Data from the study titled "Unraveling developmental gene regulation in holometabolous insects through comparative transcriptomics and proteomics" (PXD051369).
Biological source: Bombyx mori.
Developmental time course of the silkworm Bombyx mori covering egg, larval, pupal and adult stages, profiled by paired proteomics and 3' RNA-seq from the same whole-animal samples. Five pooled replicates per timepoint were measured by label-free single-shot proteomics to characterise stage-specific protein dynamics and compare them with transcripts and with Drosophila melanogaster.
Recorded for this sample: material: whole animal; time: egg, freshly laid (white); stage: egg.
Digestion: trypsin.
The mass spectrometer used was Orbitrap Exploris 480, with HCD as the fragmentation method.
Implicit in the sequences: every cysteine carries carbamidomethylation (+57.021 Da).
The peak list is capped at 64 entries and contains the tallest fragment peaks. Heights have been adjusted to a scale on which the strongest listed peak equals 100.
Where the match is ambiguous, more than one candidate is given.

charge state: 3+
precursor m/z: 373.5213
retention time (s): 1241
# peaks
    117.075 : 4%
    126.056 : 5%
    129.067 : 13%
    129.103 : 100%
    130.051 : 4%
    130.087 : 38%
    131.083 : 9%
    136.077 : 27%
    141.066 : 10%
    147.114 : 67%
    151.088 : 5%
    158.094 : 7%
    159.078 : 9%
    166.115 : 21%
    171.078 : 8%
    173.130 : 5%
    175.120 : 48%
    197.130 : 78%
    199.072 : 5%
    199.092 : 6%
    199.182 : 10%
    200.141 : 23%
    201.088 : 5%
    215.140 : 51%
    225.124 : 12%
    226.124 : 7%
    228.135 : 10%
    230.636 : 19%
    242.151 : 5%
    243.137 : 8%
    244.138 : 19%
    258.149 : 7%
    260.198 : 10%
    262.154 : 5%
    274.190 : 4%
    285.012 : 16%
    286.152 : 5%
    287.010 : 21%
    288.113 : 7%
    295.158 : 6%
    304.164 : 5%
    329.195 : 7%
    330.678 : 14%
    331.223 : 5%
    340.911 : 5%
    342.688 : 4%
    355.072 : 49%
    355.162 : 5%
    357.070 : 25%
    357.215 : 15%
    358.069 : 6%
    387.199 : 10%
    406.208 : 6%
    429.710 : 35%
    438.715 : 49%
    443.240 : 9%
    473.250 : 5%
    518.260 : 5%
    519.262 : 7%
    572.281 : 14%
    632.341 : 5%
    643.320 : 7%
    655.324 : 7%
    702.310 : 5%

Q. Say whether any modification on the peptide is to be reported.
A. Nope.

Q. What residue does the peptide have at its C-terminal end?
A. R, that is, arginine.

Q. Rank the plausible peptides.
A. ELESAEERR
Confidence in the match: 0.99
Lower-ranked matches: none in contention

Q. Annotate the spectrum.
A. 158.094 [y1-NH3], 166.115 [y2++], 175.120 [y1], 215.140 [a2], 225.124 [b2-H2O], 230.636 [y3++], 243.137 [b2], 286.152 [y4-H2O++], 295.158 [y4++], 330.678 [y5++], 331.223 [y2], 429.710 [y7-H2O++], 438.715 [y7++], 443.240 [y3-NH3], 572.281 [y4-NH3], 643.320 [y5-NH3]